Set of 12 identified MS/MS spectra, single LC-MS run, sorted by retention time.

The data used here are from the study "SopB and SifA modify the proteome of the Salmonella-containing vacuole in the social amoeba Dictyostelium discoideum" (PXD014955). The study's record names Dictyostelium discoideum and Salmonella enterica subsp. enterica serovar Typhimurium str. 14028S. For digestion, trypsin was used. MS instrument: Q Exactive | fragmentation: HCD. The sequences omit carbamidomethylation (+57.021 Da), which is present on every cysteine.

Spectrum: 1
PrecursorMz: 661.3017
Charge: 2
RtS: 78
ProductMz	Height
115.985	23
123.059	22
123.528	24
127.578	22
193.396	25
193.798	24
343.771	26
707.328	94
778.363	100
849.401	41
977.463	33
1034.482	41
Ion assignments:
707.328,y7
778.363,y8
849.401,y9
977.463,y11
1034.482,y12
Rank 1: ASEGGAAAGSETSAR
Conf.: 0.90
Elemental formula: C50H84N18O24
Monoisotopic mass: 1320.5906 Da
Precursor error: -1.3 ppm
Measured neutral mass: 1320.589 Da
Stretches of unproven order: A1-E3, G5-A6, G9-R15

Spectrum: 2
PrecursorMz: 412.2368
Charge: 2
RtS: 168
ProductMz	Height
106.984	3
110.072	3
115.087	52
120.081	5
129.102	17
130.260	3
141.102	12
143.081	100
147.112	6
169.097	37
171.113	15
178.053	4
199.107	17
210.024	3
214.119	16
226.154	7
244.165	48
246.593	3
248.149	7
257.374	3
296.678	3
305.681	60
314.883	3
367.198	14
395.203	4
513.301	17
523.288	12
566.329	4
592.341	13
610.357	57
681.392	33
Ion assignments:
147.112,y1
244.165,y2
513.301,y5
610.357,y6
305.681,y6(2+)
681.392,y7
143.081,b2
214.119,b3
129.102,y1-H2O
226.154,y2-H2O
248.149,y5-H2O(2+)
592.341,y6-H2O
296.678,y6-H2O(2+)
115.087,a2
141.102,AP-CO internal
169.097,AP internal
171.113,PT-CO internal
199.107,PT internal
367.198,APTP internal
Rank 1: AAAPTPAPK
Conf.: 0.99
Elemental formula: C37H62N10O11
Monoisotopic mass: 822.4600 Da
Precursor error: -1.1 ppm
Measured neutral mass: 822.459 Da
Stretches of unproven order: T5-A7

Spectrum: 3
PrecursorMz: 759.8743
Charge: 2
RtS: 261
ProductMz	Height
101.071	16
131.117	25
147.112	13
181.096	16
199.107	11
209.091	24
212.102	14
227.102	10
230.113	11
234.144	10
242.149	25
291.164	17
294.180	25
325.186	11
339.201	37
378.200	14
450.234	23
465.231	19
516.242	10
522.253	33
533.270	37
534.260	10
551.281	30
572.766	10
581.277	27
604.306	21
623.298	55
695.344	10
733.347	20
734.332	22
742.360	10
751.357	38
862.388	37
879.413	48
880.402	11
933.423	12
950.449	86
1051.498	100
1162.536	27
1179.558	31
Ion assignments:
147.112,y1
234.144,y2
291.164,y3
378.200,y4
465.231,y5
522.253,y6
623.298,y7
751.357,y8
879.413,y9
950.449,y10
1051.498,y11
1179.558,y12
695.344,y14(2+)
227.102,b2
733.347,y8-H2O
734.332,y8-NH3
862.388,y9-NH3
933.423,y10-NH3
1162.536,y12-NH3
581.277,y12-H2O(2+)
209.091,b2-H2O
450.234,b4-H2O
551.281,b5-H2O
199.107,a2
212.102,QT-H2O internal
230.113,QT internal
242.149,IQ internal
339.201,PIQ internal
101.071,Imm-Q
Rank 1: EPIQTAQQTGSSGSK
Conf.: 0.99
Elemental formula: C61H103N19O26
Monoisotopic mass: 1517.7322 Da
Precursor error: +1.2 ppm
Measured neutral mass: 1517.734 Da
Stretches of unproven order: none

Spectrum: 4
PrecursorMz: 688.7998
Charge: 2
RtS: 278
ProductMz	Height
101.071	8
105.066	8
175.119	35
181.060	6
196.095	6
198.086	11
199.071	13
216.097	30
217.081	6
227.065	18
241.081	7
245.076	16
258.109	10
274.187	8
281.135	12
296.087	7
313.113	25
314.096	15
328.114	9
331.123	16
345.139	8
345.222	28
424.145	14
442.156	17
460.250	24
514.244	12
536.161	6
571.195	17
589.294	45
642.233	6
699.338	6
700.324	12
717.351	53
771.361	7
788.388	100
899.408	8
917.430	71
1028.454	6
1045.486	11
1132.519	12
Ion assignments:
175.119,y1
274.187,y2
345.222,y3
460.250,y4
589.294,y5
717.351,y6
788.388,y7
917.430,y8
1045.486,y9
1132.519,y10
245.076,b2
699.338,y6-H2O
700.324,y6-NH3
771.361,y7-NH3
1028.454,y9-NH3
514.244,y9-H2O(2+)
227.065,b2-H2O
314.096,b3-H2O
442.156,b4-H2O
571.195,b5-H2O
642.233,b6-H2O
217.081,a2
198.086,SQ-H2O internal
216.097,SQ internal
258.109,QE internal
313.113,DSQ-H2O internal
331.123,DSQ internal
345.139,SQE internal
101.071,Imm-Q
Rank 1: EDSQEAQEDAVR
Conf.: 0.99
Elemental formula: C53H85N17O26
Monoisotopic mass: 1375.5852 Da
Precursor error: -0.1 ppm
Measured neutral mass: 1375.585 Da
Stretches of unproven order: E1-D2

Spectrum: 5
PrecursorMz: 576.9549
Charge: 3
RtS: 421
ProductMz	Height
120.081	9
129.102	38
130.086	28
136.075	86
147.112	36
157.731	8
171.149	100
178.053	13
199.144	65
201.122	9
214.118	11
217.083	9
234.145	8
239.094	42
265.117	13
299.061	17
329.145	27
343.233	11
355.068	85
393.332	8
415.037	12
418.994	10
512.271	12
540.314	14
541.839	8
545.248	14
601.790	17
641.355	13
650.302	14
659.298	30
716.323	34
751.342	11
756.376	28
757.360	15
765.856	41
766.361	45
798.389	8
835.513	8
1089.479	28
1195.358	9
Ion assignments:
147.112,y1
234.145,y2
650.302,y7
1089.479,y12
545.248,y12(2+)
601.790,y13(2+)
659.298,y14(2+)
716.323,y15(2+)
765.856,y16(2+)
199.144,b2
129.102,y1-H2O
130.086,y1-NH3
171.149,a2
214.118,VN internal
329.145,VND internal
766.361,y16(2+)+i
Rank 1: VVVNDLGGSHTGQGSSSK
Conf.: 0.90
Elemental formula: C70H117N23O28
Monoisotopic mass: 1727.8438 Da
Precursor error: -0.6 ppm
Measured neutral mass: 1727.843 Da
Stretches of unproven order: G7-T11, G12-S16

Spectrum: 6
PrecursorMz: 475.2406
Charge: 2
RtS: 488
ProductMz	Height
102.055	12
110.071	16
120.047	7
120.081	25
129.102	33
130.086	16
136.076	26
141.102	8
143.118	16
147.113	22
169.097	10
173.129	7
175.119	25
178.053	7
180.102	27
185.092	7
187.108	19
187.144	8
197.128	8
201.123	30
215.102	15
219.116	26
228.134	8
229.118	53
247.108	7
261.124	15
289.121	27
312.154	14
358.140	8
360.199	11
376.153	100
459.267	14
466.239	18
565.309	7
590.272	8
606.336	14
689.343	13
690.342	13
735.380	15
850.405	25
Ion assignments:
175.119,y1
360.199,y3
459.267,y4
606.336,y5
735.380,y6
850.405,y7
215.102,b2
187.108,a2
466.239,precursor-H2O(2+)
102.055,Imm-E
120.081,Imm-F
Rank 1: VDEFVQGR
Conf.: 0.99
Elemental formula: C41H64N12O14
Monoisotopic mass: 948.4665 Da
Precursor error: +0.2 ppm
Measured neutral mass: 948.467 Da
Stretches of unproven order: Q6-G7

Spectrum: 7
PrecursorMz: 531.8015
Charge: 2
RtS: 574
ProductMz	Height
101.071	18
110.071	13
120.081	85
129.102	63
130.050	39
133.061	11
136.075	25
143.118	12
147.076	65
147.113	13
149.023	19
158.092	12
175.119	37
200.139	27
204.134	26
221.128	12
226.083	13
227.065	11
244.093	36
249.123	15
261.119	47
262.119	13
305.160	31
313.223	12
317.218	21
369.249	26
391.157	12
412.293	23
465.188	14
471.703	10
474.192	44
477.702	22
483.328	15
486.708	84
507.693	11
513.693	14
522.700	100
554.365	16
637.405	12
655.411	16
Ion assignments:
147.076,y1
261.119,y2
200.139,b2
313.223,b3
412.293,b4
483.328,b5
554.365,b6
655.411,b7
130.050,y1-NH3
244.093,y2-NH3
391.157,y3-NH3
637.405,b7-H2O
101.071,Imm-Q
120.081,Imm-F
Rank 1: AKLVAATFNQ
Conf.: 0.99
Elemental formula: C48H79N13O14
Monoisotopic mass: 1061.5869 Da
Precursor error: +1.4 ppm
Measured neutral mass: 1061.588 Da
Stretches of unproven order: A1-K2

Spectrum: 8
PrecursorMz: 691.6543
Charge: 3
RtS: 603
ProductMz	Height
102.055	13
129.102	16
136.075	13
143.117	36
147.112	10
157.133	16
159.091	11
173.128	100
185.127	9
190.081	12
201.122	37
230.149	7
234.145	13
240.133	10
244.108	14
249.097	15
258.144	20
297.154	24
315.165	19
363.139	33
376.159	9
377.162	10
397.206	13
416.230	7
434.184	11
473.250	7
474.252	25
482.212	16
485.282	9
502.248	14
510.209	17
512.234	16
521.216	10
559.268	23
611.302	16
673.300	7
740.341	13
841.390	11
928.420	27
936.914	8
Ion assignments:
147.112,y1
234.145,y2
397.206,y3
512.234,y4
611.302,y5
740.341,y6
841.390,y7
928.420,y8
936.914,y16(2+)
201.122,b2
129.102,y1-H2O
173.128,a2
230.149,KE-CO internal
240.133,KE-H2O internal
258.144,KE internal
102.055,Imm-E
136.075,Imm-Y
Rank 1: SLLDKESNEESTEVDYSK
Conf.: 0.99
Elemental formula: C86H137N21O38
Monoisotopic mass: 2071.9433 Da
Precursor error: -1.1 ppm
Measured neutral mass: 2071.941 Da
Stretches of unproven order: S1-L2, L3-E10

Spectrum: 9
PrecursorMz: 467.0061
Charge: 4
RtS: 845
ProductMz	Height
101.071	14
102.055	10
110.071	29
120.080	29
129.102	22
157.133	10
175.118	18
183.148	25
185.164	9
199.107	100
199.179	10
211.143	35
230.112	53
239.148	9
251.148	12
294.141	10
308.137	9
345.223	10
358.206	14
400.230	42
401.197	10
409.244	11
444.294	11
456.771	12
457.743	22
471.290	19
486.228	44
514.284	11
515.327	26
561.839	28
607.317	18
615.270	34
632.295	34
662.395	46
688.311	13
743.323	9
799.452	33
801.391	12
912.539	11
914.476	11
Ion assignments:
175.118,y1
345.223,y3
444.294,y4
515.327,y5
662.395,y6
799.452,y7
400.230,y7(2+)
912.539,y8
456.771,y8(2+)
561.839,y10(2+)
486.228,b4
615.270,b5
308.137,b5(2+)
743.323,b6
239.148,b2-NH3
120.080,b2-NH3(2+)
183.148,PL-CO internal
211.143,PL internal
251.148,IH internal
101.071,Imm-Q
102.055,Imm-E
110.071,Imm-H
Rank 1: VRDDEQPLIHFAVAVR
Conf.: 0.99
Elemental formula: C83H133N25O24
Monoisotopic mass: 1863.9955 Da
Precursor error: -0.1 ppm
Measured neutral mass: 1863.995 Da
Stretches of unproven order: V1-D4, P7-L8, A14-V15

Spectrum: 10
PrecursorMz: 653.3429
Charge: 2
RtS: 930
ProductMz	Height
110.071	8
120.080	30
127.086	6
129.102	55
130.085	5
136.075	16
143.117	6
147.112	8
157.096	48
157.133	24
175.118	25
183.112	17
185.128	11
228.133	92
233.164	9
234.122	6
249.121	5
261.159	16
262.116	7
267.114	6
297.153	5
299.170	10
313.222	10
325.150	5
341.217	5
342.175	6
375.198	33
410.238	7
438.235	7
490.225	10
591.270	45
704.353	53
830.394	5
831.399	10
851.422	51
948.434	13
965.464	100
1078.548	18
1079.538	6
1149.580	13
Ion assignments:
175.118,y1
375.198,y3
490.225,y4
591.270,y5
704.353,y6
851.422,y7
965.464,y8
1078.548,y9
1149.580,y10
157.096,b2
228.133,b3
341.217,b4
948.434,y8-NH3
438.235,b5-NH3
129.102,a2
313.222,a4
157.133,AI-CO internal
185.128,AI internal
233.164,FI-CO internal
234.122,NF-CO internal
261.159,FI internal
262.116,NF internal
299.170,AIN internal
120.080,Imm-F
Rank 1: GVAINFITDAER
Conf.: 0.99
Elemental formula: C57H92N16O19
Monoisotopic mass: 1304.6725 Da
Precursor error: -0.9 ppm
Measured neutral mass: 1304.671 Da
Stretches of unproven order: G1-V2, A10-E11

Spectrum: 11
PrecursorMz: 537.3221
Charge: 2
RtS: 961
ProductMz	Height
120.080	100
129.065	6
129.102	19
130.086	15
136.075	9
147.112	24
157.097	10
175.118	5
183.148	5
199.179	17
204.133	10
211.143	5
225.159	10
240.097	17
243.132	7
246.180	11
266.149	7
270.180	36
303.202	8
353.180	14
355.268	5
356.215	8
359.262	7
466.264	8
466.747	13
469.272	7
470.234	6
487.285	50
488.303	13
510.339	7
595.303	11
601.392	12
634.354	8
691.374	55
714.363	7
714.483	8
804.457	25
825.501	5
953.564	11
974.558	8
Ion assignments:
147.112,y1
204.133,y2
303.202,y3
487.285,y5
634.354,y6
691.374,y7
804.457,y8
974.558,y10
157.097,b2
270.180,b3
130.086,y1-NH3
469.272,y5-H2O
129.102,a2
120.080,Imm-F
Rank 1: VGLIGFPSVGK
Conf.: 0.99
Elemental formula: C51H84N12O13
Monoisotopic mass: 1072.6281 Da
Precursor error: +1.5 ppm
Measured neutral mass: 1072.630 Da
Stretches of unproven order: P7-S8

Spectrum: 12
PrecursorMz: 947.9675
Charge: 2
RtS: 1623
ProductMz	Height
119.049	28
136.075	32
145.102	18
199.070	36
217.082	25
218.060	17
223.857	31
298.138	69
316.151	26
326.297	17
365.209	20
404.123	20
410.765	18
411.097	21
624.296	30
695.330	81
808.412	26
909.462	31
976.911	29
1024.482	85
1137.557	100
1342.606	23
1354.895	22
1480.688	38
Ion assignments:
365.209,y3
624.296,y6
695.330,y7
808.412,y8
909.462,y9
1024.482,y10
1137.557,y11
1480.688,y14
217.082,b2
316.151,b3
199.070,b2-H2O
298.138,b3-H2O
Rank 1: ESVVDDLLDTIASGDAFK
Conf.: 0.99
Elemental formula: C82H131N19O32
Monoisotopic mass: 1893.9208 Da
Precursor error: -0.2 ppm
Measured neutral mass: 1893.920 Da
Stretches of unproven order: E1-S2, D5-L7, S13-D15, A16-K18